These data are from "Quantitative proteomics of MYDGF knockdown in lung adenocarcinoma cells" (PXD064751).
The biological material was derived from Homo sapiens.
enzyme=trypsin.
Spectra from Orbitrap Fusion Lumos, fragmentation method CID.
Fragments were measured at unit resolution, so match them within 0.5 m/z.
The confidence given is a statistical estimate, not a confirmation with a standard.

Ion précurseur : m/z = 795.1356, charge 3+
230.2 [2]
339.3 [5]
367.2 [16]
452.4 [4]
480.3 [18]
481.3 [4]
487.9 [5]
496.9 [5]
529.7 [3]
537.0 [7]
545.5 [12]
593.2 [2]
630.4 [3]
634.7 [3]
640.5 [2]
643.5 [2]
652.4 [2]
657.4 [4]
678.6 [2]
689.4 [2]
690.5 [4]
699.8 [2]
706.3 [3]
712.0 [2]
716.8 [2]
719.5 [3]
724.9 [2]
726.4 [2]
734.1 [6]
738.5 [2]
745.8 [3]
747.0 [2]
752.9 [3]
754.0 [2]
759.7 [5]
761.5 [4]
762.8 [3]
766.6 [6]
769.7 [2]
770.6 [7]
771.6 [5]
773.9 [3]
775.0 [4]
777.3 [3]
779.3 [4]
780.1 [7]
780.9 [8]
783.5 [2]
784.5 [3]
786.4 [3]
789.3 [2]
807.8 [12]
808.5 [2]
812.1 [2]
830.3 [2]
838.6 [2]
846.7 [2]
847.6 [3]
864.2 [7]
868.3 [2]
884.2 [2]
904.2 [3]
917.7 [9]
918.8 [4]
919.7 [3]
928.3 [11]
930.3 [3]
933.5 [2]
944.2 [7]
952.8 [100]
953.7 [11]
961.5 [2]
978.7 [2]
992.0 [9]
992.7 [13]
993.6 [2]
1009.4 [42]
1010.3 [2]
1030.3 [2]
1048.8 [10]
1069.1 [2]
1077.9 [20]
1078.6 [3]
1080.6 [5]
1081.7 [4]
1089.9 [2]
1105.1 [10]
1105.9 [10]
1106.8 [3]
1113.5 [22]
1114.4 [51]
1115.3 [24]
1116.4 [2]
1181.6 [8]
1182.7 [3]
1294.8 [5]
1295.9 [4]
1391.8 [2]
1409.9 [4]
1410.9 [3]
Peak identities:
| m/z | ion |
|---|---|
| 952.8 | y16++ |
| 1009.4 | y17++ |
| 480.3 | b2+ |
| 367.2 | b1+ |
| 807.8 | b12++ |
| 545.5 | b8++ |
| 928.3 | b14++ |
| 1048.8 | b16++ |
| 1105.1 | b17++ |
| 917.7 | y7+ |
| 992.0 | b15++ |
| 1181.6 | y9+ |
| 864.2 | b13++ |
| 770.6 | y6+ |
| 734.1 | b11++ |
| 1294.8 | y10+ |
| 1080.6 | y8+ |
| 339.3 | a1+ |
| 452.4 | a2+ |
| 657.4 | y5+ |
| 1081.7 | y8+ 13C |
| 761.5 | b5+ |
| 1295.9 | y10+ 13C |
| 690.5 | b4+ |
| 481.3 | b2+ 13C |
| 918.8 | y7+ 13C |
| 1409.9 | y11+ |
| 847.6 | y14++ |
| 1182.7 | y9+ 13C |
| 1410.9 | y11+ 13C |
| 652.4 | b10++ |
| 783.5 | y12++ |
Interpretation: (+229.16)-HIPIAGRDITYFIQQLLR (99%)
Modified residues: a TMT 6/10/11-plex tag on the N-terminus; Chemical formula: C108[13C]4H180N29[15N]O27; Calculated mass: 2382.3739 Da; Error: +4.7 ppm; Matched intensity: 51%